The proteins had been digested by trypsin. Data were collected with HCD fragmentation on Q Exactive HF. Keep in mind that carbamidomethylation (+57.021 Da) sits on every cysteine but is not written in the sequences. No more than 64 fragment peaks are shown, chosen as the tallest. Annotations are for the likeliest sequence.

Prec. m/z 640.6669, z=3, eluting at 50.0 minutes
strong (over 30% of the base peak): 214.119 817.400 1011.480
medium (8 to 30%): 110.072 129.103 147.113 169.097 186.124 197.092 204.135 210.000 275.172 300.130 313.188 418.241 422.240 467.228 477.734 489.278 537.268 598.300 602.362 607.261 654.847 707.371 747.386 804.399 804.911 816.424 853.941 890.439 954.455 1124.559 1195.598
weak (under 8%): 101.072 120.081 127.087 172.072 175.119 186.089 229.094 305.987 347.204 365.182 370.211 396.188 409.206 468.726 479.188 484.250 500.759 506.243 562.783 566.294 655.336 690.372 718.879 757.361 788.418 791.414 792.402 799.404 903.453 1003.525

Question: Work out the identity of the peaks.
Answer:
175.119	y1
607.261	y6
817.400	y8
409.206	y8^2
954.455	y9
477.734	y9^2
1011.480	y10
506.243	y10^2
1124.559	y11
562.783	y11^2
1195.598	y12
598.300	y12^2
654.847	y13^2
690.372	y14^2
718.879	y15^2
747.386	y16^2
804.399	y17^2
853.941	y18^2
214.119	b2
313.188	b3
484.250	b5
468.726	y9-H2O^2
197.092	b2-NH3
467.228	b5-NH3
707.371	b8-H2O
186.124	a2
172.072	internal NG
186.089	internal GGA
229.094	internal NGG
300.130	internal NGGA
110.072	H immonium

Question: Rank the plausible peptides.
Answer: VNVNGGAIAIGHPIGCSGAR
Match probability: 99%

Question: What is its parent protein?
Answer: Acetyl-CoA acetyltransferase (thlA, Q18AR0), residues 337 to 356.

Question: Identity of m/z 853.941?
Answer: m/z 853.941: y18^2, the last 18 residues (VNGGAIAIGHPIGCSGAR), charge 2+.

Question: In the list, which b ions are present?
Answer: b2, b3 and b5.

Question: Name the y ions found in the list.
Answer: y1, y6, y8, y9, y10, y11, y12, y13, y14, y15, y16, y17 and y18.